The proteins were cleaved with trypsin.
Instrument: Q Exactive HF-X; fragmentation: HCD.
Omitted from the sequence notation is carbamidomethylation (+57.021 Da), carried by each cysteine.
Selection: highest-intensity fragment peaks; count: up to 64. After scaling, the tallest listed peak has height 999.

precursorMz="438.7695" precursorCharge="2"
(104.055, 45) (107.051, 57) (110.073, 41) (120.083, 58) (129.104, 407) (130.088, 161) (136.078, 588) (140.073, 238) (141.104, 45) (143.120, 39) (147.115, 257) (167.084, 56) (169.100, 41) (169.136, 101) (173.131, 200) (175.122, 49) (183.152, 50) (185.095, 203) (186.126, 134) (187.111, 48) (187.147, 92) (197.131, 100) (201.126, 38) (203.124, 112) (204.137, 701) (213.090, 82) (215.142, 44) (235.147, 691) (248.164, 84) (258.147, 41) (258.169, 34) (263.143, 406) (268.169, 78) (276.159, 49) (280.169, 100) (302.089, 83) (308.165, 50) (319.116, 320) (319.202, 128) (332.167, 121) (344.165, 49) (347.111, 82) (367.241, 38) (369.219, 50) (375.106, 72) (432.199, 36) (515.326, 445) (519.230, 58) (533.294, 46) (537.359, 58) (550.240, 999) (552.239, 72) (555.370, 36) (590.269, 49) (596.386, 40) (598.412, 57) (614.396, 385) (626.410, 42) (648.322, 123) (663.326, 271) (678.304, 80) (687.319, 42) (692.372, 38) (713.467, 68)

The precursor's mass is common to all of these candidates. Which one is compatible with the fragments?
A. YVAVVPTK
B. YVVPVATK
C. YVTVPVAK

Answer: B
Per candidate, the matched b and y ions number 5 for A, 7 for B and 4 for C.

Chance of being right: 0.99
Annotated peaks: y1-H2O at 129.104, y1-NH3 at 130.088, Imm-Y at 136.078, y1 at 147.115, y4-NH3++ at 201.126, a2 at 235.147, y2 at 248.164, y5++ at 258.169, b2 at 263.143, int. PVA at 268.169, y3 at 319.202, int. VPVA at 367.241, int. PVAT at 369.219, y5 at 515.326, y6-H2O at 596.386, y6 at 614.396, y7 at 713.467